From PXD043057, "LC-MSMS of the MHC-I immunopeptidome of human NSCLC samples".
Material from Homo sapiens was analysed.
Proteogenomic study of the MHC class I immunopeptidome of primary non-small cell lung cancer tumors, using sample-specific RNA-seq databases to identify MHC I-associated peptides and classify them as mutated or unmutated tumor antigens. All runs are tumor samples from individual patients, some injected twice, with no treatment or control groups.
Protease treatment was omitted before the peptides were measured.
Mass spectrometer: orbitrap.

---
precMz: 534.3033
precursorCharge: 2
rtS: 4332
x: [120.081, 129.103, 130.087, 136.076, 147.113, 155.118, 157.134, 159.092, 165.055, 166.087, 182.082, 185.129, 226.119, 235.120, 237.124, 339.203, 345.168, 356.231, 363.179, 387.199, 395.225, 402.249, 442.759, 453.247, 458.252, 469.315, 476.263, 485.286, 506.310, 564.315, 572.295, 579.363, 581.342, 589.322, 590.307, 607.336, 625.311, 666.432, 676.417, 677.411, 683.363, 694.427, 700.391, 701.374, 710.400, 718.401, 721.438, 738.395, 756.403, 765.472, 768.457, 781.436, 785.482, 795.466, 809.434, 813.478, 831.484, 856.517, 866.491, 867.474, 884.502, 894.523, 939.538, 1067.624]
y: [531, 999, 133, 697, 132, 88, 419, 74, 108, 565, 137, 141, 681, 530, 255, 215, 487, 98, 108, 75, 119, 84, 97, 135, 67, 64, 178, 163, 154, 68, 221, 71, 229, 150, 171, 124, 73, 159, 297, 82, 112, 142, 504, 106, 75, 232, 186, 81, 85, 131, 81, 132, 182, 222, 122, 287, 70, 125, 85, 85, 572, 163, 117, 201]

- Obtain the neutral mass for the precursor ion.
  Multiplying (m/z − 1.00728) by 2 gives a neutral mass of 1066.592 Da.

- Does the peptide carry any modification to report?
  The answer is no.

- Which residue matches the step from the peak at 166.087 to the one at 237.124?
  The distance between the peaks is 71.037, which fits the residue mass of alanine (A), 71.037.

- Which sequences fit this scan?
  HPQINKIAF [99%]

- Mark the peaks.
  y1 = 166.087; Imm-F = 120.081; b2 = 235.120; b6-H2O = 700.391; b3-H2O = 345.168; b7-H2O = 813.478; y2 = 237.124; b6 = 718.401; int PQINK = 581.342; b5-H2O = 572.295; int PQI = 339.203; b4 = 476.263; b5 = 590.307; int PQINKI = 694.427; int PQIN = 453.247; b3 = 363.179; b6-NH3 = 701.374; int INK = 356.231; b8-H2O^2 = 442.759; b7 = 831.484; b4-H2O = 458.252; int INKI = 469.315

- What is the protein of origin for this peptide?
  Retinaldehyde dehydrogenase 3 (ALDH1A3, P47895), residues 247 to 255.

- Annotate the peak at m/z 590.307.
  The annotation at m/z 590.307 is b5, which stands for the first 5 residues (HPQIN), charge 1+.